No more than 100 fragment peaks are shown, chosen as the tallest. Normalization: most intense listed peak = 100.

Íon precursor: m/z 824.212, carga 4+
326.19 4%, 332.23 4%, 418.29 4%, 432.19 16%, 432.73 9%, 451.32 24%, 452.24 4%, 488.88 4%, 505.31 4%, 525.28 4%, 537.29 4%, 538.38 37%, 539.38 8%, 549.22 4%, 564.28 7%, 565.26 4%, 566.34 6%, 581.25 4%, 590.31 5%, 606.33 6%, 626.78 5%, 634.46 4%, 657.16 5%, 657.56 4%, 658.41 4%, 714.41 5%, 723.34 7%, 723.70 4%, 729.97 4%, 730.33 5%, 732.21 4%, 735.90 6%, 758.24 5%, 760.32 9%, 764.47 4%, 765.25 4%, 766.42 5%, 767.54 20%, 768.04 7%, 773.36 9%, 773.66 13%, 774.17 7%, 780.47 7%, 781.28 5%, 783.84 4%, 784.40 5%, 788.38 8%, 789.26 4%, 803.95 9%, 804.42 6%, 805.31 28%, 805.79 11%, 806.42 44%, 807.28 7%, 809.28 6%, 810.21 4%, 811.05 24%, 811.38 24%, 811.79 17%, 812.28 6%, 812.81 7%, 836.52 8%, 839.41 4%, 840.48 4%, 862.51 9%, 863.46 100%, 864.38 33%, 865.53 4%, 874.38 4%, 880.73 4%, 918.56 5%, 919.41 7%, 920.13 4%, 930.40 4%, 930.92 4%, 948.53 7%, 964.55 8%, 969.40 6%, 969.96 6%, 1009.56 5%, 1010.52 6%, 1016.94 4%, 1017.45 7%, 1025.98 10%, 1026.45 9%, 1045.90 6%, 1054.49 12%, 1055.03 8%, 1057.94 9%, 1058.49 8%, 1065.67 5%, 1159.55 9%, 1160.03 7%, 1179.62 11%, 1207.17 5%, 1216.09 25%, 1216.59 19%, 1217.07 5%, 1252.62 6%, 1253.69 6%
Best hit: (tmtpro)-LGTFLQTNPTGNEIM(ox)IGPLLPDISK(tmtpro)
Confidence: 99%
Competing matches: nothing close
Backbone bonds with an ion: 13 of 24; Taxon: Homo sapiens
Identified fragments:
418.29: b1
432.19: y5^2
451.32: y1
452.24: y1+i
538.38: y2
539.38: y2+i
723.34: b4
766.42: y4
836.52: b5
863.46: y5
864.38: y5+i
964.55: b6
1025.98: b16^2
1054.49: b17^2
1057.94: y17^2
1065.67: b7
1159.55: b19^2
1179.62: b8
1216.09: b20^2

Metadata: Organism(s): Homo sapiens. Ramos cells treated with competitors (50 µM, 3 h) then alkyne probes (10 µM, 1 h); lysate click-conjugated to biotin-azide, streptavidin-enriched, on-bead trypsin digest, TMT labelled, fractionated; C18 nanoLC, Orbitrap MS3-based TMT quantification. The protease here was trypsin. MS/MS fragmentation: CID. MS2 resolution: low (0.5 m/z tolerance).